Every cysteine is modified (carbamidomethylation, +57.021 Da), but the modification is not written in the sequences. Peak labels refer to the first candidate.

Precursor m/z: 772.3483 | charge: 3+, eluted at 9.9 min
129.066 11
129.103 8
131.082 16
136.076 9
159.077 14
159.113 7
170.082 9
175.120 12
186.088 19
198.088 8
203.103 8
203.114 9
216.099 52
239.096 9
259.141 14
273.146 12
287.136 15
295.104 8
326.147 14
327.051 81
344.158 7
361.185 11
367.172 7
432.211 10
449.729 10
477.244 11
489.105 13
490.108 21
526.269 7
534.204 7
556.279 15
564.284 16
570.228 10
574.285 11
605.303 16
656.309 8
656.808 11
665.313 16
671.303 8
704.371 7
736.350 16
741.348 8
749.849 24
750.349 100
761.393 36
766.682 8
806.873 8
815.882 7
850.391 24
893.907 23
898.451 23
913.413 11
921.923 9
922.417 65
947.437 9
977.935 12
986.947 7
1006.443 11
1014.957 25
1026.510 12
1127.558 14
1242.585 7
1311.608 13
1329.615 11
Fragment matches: 175.120: y1, 477.244: y5, 605.303: y6, 704.371: y7, 761.393: y8, 898.451: y9, 449.729: y9^2, 1026.510: y11, 1127.558: y12, 564.284: y12^2, 1242.585: y13, 1329.615: y14, 665.313: y14^2, 806.873: y17^2, 850.391: y18^2, 893.907: y19^2, 922.417: y20^2, 1014.957: y22^2, 159.077: b2, 216.099: b3, 287.136: b4, 344.158: b5, 1311.608: y14-H2O, 656.309: y14-H2O^2, 749.849: y16-NH3^2, 913.413: y20-H2O^2, 977.935: y21-NH3^2, 1006.443: y22-NH3^2, 198.088: b3-H2O, 326.147: b5-H2O, 131.082: a2, 259.141: a4, 129.066: int(AG), 186.088: int(GQ), 367.172: int(TGAH), 656.808: y14-H2O^2+i
Putative IDs:
- SAGAGQGSSN(-nh3)SVSDTGAHGVQGSSAR - weak
Observed mass: 2314.023 Da

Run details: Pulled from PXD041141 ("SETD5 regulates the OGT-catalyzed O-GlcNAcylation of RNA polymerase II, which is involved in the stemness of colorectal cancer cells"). Biological source: Homo sapiens. Sample conditions: strain: HEK293T; material: cells, anti-FLAG immunoprecipitate (SETD5 gel band); genotype: Flag-SETD5 and OGT overexpression; treatment: Thiamet-G (OGA inhibitor); extract: anti-FLAG immunoprecipitation, in-gel tryptic digest. Enzyme used for proteolysis: trypsin. Spectra were recorded on Orbitrap Fusion Lumos using HCD fragmentation.